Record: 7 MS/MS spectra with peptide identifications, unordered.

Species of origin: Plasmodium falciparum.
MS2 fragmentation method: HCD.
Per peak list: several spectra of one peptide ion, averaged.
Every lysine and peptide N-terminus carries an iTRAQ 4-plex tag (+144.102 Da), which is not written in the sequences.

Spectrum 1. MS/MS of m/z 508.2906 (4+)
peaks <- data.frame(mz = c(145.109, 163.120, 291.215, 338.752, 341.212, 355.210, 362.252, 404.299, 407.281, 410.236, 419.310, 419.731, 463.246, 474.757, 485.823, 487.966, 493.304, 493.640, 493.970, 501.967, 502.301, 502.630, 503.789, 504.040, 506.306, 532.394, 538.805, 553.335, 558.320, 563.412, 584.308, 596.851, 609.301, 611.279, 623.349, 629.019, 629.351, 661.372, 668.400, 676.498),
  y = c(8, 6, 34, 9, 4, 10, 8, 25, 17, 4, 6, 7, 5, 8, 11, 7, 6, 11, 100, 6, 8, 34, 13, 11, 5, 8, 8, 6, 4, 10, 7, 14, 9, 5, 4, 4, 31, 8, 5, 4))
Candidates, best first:
1) KYEESYEHLKK [99%]
Ion assignments:
145.109	tag ion
291.215	y1+
338.752	y3++
355.210	b3++
407.281	y4++
419.731	b4++
463.246	b5++
503.789	parent-H2O++++
504.040	parent-H2O++++ iso1
553.335	y6++
563.412	y2+
596.851	y7++
609.301	b7++
661.372	y8++
676.498	y3+

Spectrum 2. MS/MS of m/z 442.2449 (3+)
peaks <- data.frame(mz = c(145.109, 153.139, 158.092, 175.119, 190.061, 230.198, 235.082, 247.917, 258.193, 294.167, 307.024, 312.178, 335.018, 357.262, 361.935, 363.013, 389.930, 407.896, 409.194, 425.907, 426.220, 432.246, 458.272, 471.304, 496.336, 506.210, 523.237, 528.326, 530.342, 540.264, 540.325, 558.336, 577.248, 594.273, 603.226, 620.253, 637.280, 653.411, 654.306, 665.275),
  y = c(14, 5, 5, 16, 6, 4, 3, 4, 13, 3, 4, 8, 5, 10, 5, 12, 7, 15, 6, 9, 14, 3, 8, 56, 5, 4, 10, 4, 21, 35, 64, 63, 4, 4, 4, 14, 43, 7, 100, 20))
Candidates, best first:
1) LVNSINNNHR [99%]
Ion assignments:
145.109	tag ion
158.092	y1-NH3+
175.119	y1+
230.198	a1+
258.193	b1+
294.167	y2-H2O+
312.178	y2+
357.262	b2+
409.194	y3-NH3+
426.220	y3+
471.304	b3+
523.237	y4-NH3+
530.342	a4+
540.264	y4+
540.325	b4-H2O+
558.336	b4+
637.280	y5-NH3+
653.411	b5-H2O+
654.306	y5+

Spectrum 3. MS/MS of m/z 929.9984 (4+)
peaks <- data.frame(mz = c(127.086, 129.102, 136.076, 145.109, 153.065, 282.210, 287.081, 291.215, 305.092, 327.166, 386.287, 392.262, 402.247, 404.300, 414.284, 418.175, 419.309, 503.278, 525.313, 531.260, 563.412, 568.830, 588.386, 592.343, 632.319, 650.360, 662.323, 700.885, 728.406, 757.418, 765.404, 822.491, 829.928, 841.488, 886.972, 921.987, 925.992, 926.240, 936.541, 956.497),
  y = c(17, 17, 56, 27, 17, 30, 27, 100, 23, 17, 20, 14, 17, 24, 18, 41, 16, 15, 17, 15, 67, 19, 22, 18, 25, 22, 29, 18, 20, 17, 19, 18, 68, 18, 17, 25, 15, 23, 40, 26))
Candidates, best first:
1) IGVVEDKENQEEIASLVEFYSINSGDKK [90%]
Ion assignments:
136.076	immonium Y
145.109	tag ion
282.210	y2++
291.215	y1+
386.287	a3+
402.247	int. KE
414.284	b3+
525.313	y7++
563.412	y2+
568.830	y8++
650.360	y9++
700.885	b10++
757.418	b6+
765.404	b11++
822.491	y5+
829.928	b12++
921.987	b14++
936.541	y6+
956.497	b15-H2O++

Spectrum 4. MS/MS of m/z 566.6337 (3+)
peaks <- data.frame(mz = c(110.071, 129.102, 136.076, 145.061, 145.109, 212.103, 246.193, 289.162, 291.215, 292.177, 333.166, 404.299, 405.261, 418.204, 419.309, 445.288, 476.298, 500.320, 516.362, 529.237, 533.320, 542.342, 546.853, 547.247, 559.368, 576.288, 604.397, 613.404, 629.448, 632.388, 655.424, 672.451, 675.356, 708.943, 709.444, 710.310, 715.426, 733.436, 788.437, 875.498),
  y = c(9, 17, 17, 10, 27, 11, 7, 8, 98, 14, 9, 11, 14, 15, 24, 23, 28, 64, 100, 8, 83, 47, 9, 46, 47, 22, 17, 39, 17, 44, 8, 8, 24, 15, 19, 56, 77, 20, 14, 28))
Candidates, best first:
1) LIEIFDIYEENR [99%]
Ion assignments:
136.076	immonium Y
145.109	tag ion
289.162	y2+
418.204	y3+
500.320	b3+
529.237	y4-H2O+
547.247	y4+
613.404	b4+
710.310	y5+
875.498	b6+

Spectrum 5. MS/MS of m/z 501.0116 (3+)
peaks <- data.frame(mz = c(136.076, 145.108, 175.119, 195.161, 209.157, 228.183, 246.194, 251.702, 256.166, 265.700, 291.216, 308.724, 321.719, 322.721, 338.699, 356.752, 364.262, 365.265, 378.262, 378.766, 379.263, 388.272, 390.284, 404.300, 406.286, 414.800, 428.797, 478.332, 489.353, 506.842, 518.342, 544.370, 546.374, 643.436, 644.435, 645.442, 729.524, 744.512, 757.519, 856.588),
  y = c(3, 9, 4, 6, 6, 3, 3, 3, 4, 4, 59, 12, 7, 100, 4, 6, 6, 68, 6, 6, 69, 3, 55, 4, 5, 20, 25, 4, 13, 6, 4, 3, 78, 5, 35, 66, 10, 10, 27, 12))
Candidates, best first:
1) KLNLVVGVVK [99%]
Ion assignments:
145.108	tag ion
209.157	b1++
256.166	int. VVG
265.700	b2++
291.216	y1+
322.721	b3++
379.263	b4++
390.284	y2+
428.797	b5++
478.332	b6++
489.353	y3+
506.842	b7++
546.374	y4+
644.435	b3+
645.442	y5+
729.524	a4+
744.512	y6+
757.519	b4+
856.588	b5+

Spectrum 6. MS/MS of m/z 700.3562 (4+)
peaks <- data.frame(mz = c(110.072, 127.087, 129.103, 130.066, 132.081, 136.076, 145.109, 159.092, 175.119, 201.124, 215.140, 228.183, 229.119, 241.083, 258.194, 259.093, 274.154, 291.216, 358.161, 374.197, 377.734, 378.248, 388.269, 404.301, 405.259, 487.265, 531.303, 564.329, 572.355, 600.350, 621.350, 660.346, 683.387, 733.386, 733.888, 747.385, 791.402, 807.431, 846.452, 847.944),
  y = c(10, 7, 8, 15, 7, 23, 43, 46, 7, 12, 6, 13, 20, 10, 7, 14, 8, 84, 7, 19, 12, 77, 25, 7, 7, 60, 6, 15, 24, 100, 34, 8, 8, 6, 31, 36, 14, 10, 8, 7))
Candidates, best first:
1) IDNLM(ox)VEELDGSKNEWGWSK [99%]
Ion assignments:
145.109	tag ion
159.092	immonium W
201.124	int. VE-CO
229.119	int. VE
241.083	int. EE-H2O
258.194	b1+
259.093	int. EE
274.154	y3-NH3++
291.216	y1+
358.161	int. VEE
378.248	y2+
487.265	b3+
531.303	int. GSKN
564.329	y3+
572.355	a4+
600.350	b4+
621.350	y4+
683.387	b5-CH4SO+
733.888	y10++
747.385	b5+
791.402	y11++
807.431	y5+
846.452	b6+
847.944	y12++

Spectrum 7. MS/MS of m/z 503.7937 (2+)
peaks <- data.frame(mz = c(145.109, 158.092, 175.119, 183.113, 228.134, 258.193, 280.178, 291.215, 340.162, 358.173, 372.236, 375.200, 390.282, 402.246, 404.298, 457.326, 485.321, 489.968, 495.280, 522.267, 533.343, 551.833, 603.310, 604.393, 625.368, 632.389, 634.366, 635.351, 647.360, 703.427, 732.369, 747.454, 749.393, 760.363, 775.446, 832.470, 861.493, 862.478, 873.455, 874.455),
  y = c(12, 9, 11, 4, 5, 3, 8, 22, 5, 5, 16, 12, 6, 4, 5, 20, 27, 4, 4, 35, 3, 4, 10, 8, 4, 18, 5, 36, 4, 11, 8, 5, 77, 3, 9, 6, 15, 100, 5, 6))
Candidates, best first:
1) LNLFAER [99%]
Ion assignments:
145.109	tag ion
158.092	y1-NH3+
175.119	y1+
228.134	int. NL
258.193	b1+
358.173	y3-NH3+
372.236	b2+
375.200	y3+
457.326	a3+
485.321	b3+
495.280	parent-NH3++
522.267	y4+
604.393	a4+
632.389	b4+
635.351	y5+
703.427	b5+
732.369	y6-NH3+
749.393	y6+
832.470	b6+